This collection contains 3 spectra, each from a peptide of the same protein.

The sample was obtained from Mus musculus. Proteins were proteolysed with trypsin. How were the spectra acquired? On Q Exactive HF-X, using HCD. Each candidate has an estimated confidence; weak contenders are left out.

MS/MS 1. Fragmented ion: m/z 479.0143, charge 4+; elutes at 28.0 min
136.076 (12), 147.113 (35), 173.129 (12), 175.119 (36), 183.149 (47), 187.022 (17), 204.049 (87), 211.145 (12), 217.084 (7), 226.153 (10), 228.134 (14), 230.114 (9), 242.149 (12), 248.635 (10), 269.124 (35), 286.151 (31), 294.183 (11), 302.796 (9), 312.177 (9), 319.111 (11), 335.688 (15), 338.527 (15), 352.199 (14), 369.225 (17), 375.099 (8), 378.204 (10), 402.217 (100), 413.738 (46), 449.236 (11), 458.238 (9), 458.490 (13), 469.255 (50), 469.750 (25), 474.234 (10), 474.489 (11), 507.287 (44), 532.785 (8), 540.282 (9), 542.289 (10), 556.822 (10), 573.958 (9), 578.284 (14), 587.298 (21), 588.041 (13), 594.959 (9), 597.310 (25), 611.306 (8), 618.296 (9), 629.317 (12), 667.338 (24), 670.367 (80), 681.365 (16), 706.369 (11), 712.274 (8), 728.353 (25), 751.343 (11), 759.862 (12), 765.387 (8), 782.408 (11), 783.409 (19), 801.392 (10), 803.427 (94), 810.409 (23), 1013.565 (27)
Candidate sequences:
  LQTQASATVPIPKEHHR [0.99]
Annotation: y1+ 175.119, internal-ASA 230.114, b2+ 242.149, y2+ 312.177, y8+++ 338.527, y6++ 402.217, y3+ 449.236, y8++ 507.287, b5+ 542.289, y9++ 556.822, y4+ 578.284, b6-H2O+ 611.306, b6+ 629.317, y5+ 706.369, b8-H2O+ 783.409, y6+ 803.427, y8+ 1013.565

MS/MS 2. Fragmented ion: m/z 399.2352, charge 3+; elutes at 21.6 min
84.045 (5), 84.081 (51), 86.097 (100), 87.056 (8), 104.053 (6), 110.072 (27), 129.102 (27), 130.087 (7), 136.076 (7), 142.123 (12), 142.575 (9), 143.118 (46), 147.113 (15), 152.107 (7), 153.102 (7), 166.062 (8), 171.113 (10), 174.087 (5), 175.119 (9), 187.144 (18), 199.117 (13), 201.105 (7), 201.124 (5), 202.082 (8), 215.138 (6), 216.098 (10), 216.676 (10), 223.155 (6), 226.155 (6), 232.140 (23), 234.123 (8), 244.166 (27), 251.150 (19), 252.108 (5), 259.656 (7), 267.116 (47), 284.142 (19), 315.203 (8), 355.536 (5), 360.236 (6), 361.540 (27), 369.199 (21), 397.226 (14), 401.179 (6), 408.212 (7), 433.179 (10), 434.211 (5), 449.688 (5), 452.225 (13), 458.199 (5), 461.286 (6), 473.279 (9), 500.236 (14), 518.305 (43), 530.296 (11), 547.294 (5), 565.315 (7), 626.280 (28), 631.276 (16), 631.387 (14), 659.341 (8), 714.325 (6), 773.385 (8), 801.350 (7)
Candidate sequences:
  LHNSLIGTKGR [0.99]
Annotation: imm(K-NH3) 84.081, imm(L/I) 86.097, imm(N) 87.056, imm(H) 110.072, y1+ 175.119, a2+ 223.155, y2+ 232.140, b2+ 251.150, y5++ 259.656, y3+ 360.236, y10+++ 361.540, b4-H2O+ 434.211, b4+ 452.225, y4+ 461.286, y9++ 473.279, y5+ 518.305, b5-H2O+ 547.294, b5+ 565.315, y6+ 631.387

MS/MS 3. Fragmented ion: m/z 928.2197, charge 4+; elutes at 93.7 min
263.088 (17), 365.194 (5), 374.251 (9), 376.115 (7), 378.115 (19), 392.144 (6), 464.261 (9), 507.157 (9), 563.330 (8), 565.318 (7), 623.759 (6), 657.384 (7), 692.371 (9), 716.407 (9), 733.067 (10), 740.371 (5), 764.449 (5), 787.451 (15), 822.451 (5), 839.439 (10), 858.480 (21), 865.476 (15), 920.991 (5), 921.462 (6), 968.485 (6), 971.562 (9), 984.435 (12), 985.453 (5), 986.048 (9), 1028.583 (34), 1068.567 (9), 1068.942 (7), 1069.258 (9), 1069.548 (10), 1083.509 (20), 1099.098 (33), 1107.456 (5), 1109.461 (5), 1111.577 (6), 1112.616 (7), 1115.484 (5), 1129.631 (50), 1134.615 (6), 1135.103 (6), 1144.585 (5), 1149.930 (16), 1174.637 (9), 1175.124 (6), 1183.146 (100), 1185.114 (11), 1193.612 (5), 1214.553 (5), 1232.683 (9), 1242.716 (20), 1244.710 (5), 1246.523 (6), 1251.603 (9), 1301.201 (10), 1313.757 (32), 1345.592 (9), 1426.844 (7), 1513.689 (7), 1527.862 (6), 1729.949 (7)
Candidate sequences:
  MMDEFEVNIHVPAPELQSDTIAITGLAANLDRAK [0.99]
Annotation: b2+ 263.088, internal-NIH 365.194, y3+ 374.251, internal-MDE 376.115, b3+ 378.115, internal-DEF 392.144, internal-VNIH 464.261, b4+ 507.157, y11++ 565.318, b10++ 623.759, y13++ 657.384, y6+ 716.407, y21+++ 733.067, y15++ 764.449, y7+ 787.451, y8+ 858.480, y17++ 865.476, y18-NH3++ 920.991, y9+ 971.562, y19++ 986.048, y10+ 1028.583, y30+++ 1068.567, y21++ 1099.098, b9+ 1109.461, y31+++ 1111.577, y11-NH3+ 1112.616, y11+ 1129.631, y22++ 1134.615, y32+++ 1149.930, y23-NH3++ 1174.637, y23++ 1183.146, y33+++ 1193.612, y24++ 1232.683, y12+ 1242.716, b10+ 1246.523, y25++ 1301.201, y13+ 1313.757, b11+ 1345.592, y14+ 1426.844, b13+ 1513.689, y17+ 1729.949

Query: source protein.
Vigilin (Hdlbp, Q8VDJ3).

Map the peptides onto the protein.
LQTQASATVPIPKEHHR (147-163), LHNSLIGTKGR (664-674), MMDEFEVNIHVPAPELQSDTIAITGLAANLDRAK (998-1031).

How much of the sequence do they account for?
Out of 1268 residues, 62; that is 5%.